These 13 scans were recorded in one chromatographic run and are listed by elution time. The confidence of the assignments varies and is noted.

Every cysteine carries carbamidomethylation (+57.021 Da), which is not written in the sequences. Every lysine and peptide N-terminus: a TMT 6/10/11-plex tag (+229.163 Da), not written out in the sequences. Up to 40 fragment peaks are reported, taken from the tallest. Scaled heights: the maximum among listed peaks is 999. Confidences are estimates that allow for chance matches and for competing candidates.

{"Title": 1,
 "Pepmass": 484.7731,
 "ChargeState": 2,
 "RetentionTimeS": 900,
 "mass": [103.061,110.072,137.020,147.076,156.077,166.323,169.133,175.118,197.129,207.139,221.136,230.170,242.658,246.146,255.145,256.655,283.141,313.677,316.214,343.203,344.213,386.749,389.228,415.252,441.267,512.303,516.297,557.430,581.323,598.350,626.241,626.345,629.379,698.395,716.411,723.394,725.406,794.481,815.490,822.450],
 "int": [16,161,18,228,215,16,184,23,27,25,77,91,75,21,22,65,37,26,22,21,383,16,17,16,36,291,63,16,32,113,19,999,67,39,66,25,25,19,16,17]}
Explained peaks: 147.08 y1 +Q, 246.15 y2 +V, 343.20 y3 +P, 344.21 b1 +N, 441.27 b2 +P, 512.30 b3 +A, 626.35 b4 +N, 723.39 b5 +P, 316.21 a1, 598.35 a4, 169.13 int. PV-CO, 197.13 int. PV, 283.14 int. PAN, 230.17 tag ion
Putative peptide: NPANPVQ [high]
Precursor error: +2.7 ppm
Precursor neutral mass: 967.532 Da
Stretches of unproven order: none

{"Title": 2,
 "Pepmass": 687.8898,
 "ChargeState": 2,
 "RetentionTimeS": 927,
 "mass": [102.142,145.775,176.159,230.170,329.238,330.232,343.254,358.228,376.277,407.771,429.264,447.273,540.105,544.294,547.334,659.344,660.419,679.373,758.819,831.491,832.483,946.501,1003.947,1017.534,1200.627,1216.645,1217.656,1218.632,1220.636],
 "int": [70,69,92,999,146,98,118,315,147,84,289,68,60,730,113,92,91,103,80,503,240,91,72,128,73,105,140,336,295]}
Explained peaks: 376.28 y1 +K, 547.33 y3 +GN, 660.42 y4 +L, 831.49 y6 +GN, 946.50 y7 +N(+0.98), 1017.53 y8 +A, 358.23 b1 +Q, 429.26 b2 +A, 544.29 b3 +N(+0.98), 330.23 a1, 679.37 parent-NH3++, 230.17 tag ion
Putative peptide: QAN(+0.98)GNLGNK [high]
Precursor error: -1.3 ppm
Precursor neutral mass: 1373.765 Da
Stretches of unproven order: G4-N5, G7-N8

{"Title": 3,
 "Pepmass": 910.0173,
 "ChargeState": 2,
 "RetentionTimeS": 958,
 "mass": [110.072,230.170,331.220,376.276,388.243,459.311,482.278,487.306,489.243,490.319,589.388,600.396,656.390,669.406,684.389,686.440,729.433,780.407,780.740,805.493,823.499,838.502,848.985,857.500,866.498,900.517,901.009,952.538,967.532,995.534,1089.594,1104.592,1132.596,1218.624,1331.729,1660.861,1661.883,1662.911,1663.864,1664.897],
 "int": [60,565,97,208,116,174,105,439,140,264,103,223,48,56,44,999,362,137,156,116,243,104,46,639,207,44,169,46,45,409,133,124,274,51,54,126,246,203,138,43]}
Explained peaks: 376.28 y1 +K, 490.32 y2 +N, 589.39 y3 +V, 686.44 y4 +P, 823.50 y5 +H, 952.54 y6 +E, 1089.59 y7 +H, 1218.62 y8 +E, 1331.73 y9 +I, 331.22 b1 +T, 388.24 b2 +G, 487.31 b3 +V, 600.40 b4 +I, 729.43 b5 +E, 866.50 b6 +H, 995.53 b7 +E, 1132.60 b8 +H, 669.41 y4-NH3, 459.31 a3, 838.50 a6, 900.52 parent-H2O++, 901.01 parent-NH3++, 110.07 H immonium, 230.17 tag ion
Putative peptide: TGVIEHEHPVNK via the M+1 peak [high]
Precursor neutral mass: 1818.020 Da (M+1 peak)
Stretches of unproven order: none

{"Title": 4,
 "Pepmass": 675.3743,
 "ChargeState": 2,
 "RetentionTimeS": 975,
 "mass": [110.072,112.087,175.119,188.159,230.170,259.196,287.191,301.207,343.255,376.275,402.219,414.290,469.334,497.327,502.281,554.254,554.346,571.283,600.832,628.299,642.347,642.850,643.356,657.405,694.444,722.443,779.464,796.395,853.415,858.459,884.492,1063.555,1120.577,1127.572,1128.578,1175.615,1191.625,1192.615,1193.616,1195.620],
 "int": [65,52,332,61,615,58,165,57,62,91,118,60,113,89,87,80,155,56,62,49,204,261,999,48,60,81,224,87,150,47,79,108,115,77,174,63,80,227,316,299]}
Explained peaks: 175.12 y1 +R, 571.28 y5, 628.30 y6 +G, 796.40 y8 +PA, 853.42 y9 +G, 1063.56 y11 +PI, 287.19 b1 +G, 497.33 b3 +PI, 554.35 b4 +G, 722.44 b6 +PA, 779.46 b7 +G, 1175.62 b11, 554.25 y5-NH3, 259.20 a1, 469.33 a3, 694.44 a6, 112.09 R-NH3 immonium, 230.17 tag ion
Putative peptide: GPIGPAGPP(+15.99)GER [medium]
Precursor neutral mass: 1348.734 Da

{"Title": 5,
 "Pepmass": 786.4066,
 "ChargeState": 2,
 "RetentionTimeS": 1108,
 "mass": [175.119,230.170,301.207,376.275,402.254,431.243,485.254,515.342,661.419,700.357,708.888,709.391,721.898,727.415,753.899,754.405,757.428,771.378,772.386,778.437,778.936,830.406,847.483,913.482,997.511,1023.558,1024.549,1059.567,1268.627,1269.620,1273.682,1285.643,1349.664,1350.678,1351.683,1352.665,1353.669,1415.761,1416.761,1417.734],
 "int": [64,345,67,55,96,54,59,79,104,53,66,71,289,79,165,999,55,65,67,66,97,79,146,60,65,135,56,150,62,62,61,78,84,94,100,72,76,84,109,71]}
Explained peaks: 175.12 y1 +R, 1023.56 y11, 1285.64 y13 +M(+15.99)D, 485.25 b3-CH4SO, 754.41 parent-CH4SO++, 230.17 tag ion
Putative peptide: GM(+15.99)DGASIVGPP(+15.99)GPR [very low]
Precursor neutral mass: 1570.799 Da

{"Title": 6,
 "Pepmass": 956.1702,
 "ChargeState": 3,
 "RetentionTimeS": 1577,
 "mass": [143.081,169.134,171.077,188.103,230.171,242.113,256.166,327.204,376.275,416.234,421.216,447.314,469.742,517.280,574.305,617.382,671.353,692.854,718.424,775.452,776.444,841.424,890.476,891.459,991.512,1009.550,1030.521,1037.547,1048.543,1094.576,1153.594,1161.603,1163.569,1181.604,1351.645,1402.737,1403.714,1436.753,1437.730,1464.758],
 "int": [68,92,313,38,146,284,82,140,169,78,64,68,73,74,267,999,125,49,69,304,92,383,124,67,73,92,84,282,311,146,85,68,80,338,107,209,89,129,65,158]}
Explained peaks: 376.28 y1 +K, 447.31 y2 +A, 617.38 y4 +P(+15.99)G, 718.42 y5 +T, 775.45 y6 +G, 890.48 y7 +D, 991.51 y8 +T, 1048.54 y9 +G, 1402.74 y13, 416.23 b2 +GE, 517.28 b3 +T, 574.31 b4 +G, 671.35 b5 +P, 841.42 b7 +P(+15.99)G, 1037.55 b9 +PV, 1094.58 b10 +G, 1181.60 b11 +S, 1464.76 b14 +P(+15.99)GL, 1030.52 y9-H2O, 1163.57 b11-H2O, 1009.55 a9, 1436.75 a14, 143.08 int. P(+15.99)G-CO, 171.08 int. P(+15.99)G, 242.11 int. P(+15.99)GA, 230.17 tag ion
Putative peptide: GETGPP(+15.99)GPVGSP(+15.99)GLP(+15.99)GAIGTDGTP(+15.99)GAK [medium]
Precursor neutral mass: 2865.489 Da

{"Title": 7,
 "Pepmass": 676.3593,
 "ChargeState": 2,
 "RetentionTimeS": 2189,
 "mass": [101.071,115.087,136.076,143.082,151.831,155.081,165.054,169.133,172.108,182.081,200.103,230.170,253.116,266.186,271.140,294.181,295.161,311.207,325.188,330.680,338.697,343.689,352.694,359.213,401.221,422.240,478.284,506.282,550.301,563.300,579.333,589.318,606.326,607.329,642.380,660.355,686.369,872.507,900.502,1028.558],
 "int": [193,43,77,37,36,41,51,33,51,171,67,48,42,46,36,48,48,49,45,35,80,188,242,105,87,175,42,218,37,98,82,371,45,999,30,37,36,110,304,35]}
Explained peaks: 182.08 y1 +Y, 253.12 y2 +A, 359.21 b1 +E, 506.28 b2 +F, 607.33 b3 +T, 900.50 b6 +PPV, 1028.56 b7 +Q, 589.32 b3-H2O, 686.37 b4-H2O, 478.28 a2, 579.33 a3, 872.51 a6, 115.09 int. AA-CO, 143.08 int. AA, 172.11 int. QA-CO, 200.10 int. QA, 271.14 int. QAA, 294.18 int. PPV, 325.19 int. PVQ, 422.24 int. PPVQ, 101.07 Q immonium, 136.08 Y immonium, 230.17 tag ion
Putative peptide: EFTPPVQAAY [high]
Precursor error: +1.3 ppm
Precursor neutral mass: 1350.704 Da
Stretches of unproven order: P4-V6

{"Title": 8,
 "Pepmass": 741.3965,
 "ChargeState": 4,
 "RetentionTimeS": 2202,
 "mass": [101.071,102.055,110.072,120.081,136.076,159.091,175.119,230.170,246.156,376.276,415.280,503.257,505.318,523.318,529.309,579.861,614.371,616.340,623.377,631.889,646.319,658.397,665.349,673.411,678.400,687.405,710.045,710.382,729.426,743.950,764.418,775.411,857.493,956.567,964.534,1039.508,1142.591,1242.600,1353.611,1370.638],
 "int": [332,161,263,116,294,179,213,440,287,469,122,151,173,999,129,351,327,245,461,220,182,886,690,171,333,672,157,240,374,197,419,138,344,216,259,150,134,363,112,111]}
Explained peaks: 175.12 y1 +R, 503.26 y4 +EAQ, 616.34 y5 +L, 658.40 b4, 101.07 Q immonium, 102.06 E immonium, 230.17 tag ion
Putative peptide: LTVDEAVQ(+0.98)CDLITSSSALLVLEAQR via the M+1 peak [low]; else LTVDEAVQCDLITSSSALLVLEAQR via the M+2 peak [very low]; else LADSLRLQQLFRDVEDEETWIR via the M+1 peak [very low]
Precursor neutral mass: 2961.557 Da (M+1 peak)

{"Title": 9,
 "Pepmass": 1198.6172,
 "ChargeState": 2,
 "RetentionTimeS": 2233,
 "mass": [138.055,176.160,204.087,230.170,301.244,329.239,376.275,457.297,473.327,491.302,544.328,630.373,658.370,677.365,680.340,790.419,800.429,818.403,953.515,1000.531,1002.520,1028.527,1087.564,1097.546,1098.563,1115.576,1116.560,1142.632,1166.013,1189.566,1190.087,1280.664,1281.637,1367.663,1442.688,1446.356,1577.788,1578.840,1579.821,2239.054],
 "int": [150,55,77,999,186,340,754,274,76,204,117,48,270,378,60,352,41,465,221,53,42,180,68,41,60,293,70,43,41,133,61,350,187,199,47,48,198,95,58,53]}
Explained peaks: 376.28 y1 +K, 491.30 y2 +D, 677.37 y4 +GE, 953.52 y6 +YL, 1280.66 y9 +PTE, 1367.66 y10 +S, 329.24 b1 +V, 457.30 b2 +Q, 544.33 b3 +S, 658.37 b4 +N, 818.40 b5 +C, 1028.53 b7 +PL, 1115.58 b8 +S, 1442.69 b11 +PTE, 1097.55 b8-H2O, 301.24 a1, 630.37 a4, 230.17 tag ion
Putative peptide: VQSNCPLSPTEYLGEDK via the M+1 peak [high]
Precursor neutral mass: 2395.220 Da (M+1 peak)
Stretches of unproven order: P6-L7, P9-E11, Y12-L13, G14-E15

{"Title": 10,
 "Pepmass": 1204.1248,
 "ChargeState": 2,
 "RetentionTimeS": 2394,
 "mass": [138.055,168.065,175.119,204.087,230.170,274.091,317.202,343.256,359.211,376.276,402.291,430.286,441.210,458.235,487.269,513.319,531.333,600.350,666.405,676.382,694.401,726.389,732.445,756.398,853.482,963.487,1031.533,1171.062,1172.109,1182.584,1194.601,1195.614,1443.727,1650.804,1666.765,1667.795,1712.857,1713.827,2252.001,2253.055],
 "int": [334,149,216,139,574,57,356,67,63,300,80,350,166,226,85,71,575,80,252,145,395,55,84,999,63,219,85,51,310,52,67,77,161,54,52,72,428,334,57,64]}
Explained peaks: 175.12 y1 +R, 458.24 y4 +PGE, 756.40 y7 +GLQ, 1712.86 y17, 317.20 b1 +S, 430.29 b2 +L, 531.33 b3 +T, 694.40 b4 +Y, 441.21 y4-NH3, 513.32 b3-H2O, 676.38 b4-H2O, 402.29 a2, 666.41 a4, 230.17 tag ion
Putative peptide: SLTYPGDTTSALVDGLQPGER via the M+1 peak [fairly high]
Precursor neutral mass: 2406.235 Da (M+1 peak)
Stretches of unproven order: P5-D14, G15-Q17, P18-E20

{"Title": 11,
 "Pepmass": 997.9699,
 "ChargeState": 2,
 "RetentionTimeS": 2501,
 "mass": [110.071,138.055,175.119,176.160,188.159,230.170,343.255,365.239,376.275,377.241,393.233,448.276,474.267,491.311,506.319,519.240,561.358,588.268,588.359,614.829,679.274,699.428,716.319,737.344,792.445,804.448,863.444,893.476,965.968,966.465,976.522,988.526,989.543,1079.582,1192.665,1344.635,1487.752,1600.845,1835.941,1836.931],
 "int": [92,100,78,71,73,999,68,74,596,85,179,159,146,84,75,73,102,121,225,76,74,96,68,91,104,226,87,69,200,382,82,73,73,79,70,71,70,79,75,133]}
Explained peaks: 376.28 y1 +K, 491.31 y2 +D, 588.36 y3 +P, 792.45 y5 +GF, 474.27 y2-NH3, 716.32 b4-CH4SO, 965.97 parent-CH4SO++, 230.17 tag ion, 966.47 parent-CH4SO++ iso1
Putative peptide: M(+15.99)CNEFFEGFPDK [medium]
Precursor neutral mass: 1993.925 Da

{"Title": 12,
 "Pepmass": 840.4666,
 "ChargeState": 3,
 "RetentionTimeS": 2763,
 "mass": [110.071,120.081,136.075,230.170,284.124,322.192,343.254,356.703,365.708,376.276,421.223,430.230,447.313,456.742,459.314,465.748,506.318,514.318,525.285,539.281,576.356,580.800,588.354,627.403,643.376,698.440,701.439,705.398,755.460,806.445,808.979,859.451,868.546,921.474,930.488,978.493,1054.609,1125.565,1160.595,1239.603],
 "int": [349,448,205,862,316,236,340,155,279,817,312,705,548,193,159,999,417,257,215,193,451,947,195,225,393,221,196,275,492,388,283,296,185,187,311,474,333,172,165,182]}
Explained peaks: 376.28 y1 +K, 514.32 b3 +AVN, 627.40 b4 +I, 698.44 b5 +A, 755.46 b6 +G, 868.55 b7 +I, 1054.61 b9 +GE, 230.17 tag ion
Putative peptide: AVNIAGIGEP(+15.99)GEVTDVIEMK via the M+3 peak [low]; else AVNIAGIGEPGEVTDVIEM(+15.99)K via the M+3 peak [very low]
Precursor neutral mass: 2518.378 Da (M+3 peak)

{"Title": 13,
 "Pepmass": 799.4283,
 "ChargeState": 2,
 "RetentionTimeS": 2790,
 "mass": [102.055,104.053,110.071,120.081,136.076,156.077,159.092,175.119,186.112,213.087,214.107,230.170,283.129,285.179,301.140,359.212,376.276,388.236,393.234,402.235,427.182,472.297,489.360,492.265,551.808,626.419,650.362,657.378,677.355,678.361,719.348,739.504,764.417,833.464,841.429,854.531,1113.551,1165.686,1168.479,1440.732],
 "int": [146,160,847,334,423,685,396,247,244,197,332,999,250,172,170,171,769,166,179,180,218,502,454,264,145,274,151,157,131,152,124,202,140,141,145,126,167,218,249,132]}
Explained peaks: -
Putative peptide: no confident match
Precursor neutral mass: 1596.842 Da

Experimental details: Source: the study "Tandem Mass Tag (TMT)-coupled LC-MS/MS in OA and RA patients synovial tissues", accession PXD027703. Biological source: Homo sapiens. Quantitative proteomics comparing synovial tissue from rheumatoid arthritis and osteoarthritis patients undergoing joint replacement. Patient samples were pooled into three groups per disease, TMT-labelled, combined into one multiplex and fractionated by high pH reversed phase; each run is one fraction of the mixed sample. Recorded for this sample: run type: fraction series; material: synovial tissue; mixed groups: rheumatoid arthritis pools and osteoarthritis pools; extract: high pH reversed-phase peptide fraction. Digestion was done with trypsin. Spectra from Q Exactive, fragmentation method HCD.